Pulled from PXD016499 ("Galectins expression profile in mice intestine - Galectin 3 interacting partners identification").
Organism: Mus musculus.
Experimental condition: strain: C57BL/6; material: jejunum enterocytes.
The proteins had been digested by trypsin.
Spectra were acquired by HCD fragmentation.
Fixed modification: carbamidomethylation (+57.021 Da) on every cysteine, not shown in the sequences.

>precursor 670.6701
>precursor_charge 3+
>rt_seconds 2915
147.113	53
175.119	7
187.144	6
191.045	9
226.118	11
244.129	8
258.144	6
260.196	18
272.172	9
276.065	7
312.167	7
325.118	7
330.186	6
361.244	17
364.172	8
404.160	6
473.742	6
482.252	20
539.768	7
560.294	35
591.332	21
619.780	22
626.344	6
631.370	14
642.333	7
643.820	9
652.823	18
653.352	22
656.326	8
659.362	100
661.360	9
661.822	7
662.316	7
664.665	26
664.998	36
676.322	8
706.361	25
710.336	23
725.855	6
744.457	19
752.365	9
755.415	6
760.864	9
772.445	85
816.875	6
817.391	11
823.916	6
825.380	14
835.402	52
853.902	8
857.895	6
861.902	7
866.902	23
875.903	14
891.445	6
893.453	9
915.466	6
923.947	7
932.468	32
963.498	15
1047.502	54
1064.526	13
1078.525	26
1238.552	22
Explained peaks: none made
ID: no confident match
Measured neutral mass: 2008.988 Da